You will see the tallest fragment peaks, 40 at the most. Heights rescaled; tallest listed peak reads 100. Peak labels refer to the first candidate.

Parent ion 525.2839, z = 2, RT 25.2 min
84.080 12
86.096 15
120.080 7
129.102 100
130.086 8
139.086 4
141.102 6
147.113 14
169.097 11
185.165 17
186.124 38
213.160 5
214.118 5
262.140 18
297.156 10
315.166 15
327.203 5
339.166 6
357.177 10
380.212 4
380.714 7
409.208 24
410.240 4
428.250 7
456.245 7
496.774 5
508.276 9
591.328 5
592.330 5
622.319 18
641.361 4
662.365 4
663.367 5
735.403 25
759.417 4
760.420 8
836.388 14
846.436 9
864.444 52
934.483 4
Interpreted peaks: y1 147.113, y2 262.140, y3 409.208, y4 508.276, y5 622.319, y6 735.403, y7 864.444, y8^2+ 496.774, b2 186.124, b3 315.166, b4 428.250, b6 641.361, y1-H2O 129.102, y1-NH3 130.086, y7-H2O 846.436, b2-NH3 169.097, b3-H2O 297.156, b4-H2O 410.240, internal NV 214.118, internal INV 327.203, internal EIN-H2O 339.166, internal EIN 357.177, internal EINV 456.245, imm K-NH3 84.080, imm L/I 86.096, imm F 120.080
Suggested sequence: GKEINVFDK, firm
PTMs: none
Mass error: -2.0 ppm
Share of listed intensity explained: 83%
Bond coverage: 8 of 8
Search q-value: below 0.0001
Order taken from the database: none

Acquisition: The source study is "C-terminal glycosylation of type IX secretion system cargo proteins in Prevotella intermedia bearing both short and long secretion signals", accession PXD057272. Derived from Prevotella intermedia ATCC 25611 = DSM 20706. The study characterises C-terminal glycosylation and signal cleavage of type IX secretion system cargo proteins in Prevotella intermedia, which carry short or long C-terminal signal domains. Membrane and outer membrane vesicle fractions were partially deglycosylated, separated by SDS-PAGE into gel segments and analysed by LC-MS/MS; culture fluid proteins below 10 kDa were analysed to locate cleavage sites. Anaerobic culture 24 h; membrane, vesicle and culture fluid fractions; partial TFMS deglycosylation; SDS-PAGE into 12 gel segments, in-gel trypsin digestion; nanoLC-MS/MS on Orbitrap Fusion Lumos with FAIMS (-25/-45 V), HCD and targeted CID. Conditions of this sample: strain: ATCC 25611; medium: brain-heart infusion and tryptic soy broth with hemin, vitamin K and cysteine; time: 24 h growth. Digested with trypsin. Data acquired on Orbitrap Fusion Lumos.